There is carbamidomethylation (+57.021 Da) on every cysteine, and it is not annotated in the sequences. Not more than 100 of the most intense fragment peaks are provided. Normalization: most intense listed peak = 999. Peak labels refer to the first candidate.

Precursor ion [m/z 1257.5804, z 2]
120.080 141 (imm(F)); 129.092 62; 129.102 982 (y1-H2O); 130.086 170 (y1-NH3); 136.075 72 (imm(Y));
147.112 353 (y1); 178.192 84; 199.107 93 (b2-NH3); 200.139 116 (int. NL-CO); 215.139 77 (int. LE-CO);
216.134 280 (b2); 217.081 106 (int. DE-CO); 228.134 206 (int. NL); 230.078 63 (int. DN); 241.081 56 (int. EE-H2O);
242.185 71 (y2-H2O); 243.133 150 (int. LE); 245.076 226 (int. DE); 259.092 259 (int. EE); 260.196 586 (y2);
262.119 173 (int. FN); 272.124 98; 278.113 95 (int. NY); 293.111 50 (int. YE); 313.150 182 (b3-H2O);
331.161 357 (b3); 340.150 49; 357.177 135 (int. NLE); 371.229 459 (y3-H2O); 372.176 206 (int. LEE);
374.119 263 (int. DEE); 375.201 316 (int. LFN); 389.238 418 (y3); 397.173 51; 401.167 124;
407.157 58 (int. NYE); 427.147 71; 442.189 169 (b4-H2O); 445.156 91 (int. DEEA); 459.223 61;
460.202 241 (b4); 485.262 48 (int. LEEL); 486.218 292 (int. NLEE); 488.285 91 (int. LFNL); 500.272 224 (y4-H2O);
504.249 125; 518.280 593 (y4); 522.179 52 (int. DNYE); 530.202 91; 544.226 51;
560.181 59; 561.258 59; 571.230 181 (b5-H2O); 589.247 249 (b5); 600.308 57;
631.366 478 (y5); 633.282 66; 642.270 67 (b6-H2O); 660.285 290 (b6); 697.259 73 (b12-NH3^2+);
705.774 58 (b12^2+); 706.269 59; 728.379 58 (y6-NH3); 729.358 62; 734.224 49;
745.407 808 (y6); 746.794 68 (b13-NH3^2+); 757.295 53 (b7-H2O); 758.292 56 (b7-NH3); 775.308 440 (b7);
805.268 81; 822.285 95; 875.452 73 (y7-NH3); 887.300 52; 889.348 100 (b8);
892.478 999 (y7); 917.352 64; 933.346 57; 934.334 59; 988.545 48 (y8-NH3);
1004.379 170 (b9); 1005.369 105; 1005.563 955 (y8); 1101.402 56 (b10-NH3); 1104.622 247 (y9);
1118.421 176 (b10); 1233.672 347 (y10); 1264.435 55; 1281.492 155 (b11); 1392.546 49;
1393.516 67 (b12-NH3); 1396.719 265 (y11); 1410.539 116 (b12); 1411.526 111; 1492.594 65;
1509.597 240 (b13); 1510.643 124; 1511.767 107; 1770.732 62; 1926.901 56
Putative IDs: {"SKDEEADNDNYEVLFNLEELK": "99%"}
Mods: none; Calculated mass: 2513.1446 Da; Matched intensity: 86%; Cleavages seen: 19 of 20; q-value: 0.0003; Measured neutral mass: 2513.146 Da

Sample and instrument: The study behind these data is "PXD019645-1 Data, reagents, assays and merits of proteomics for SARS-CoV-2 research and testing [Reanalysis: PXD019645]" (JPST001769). The sample was digested using trypsin. The experiment used Orbitrap Fusion Lumos as its mass spectrometer.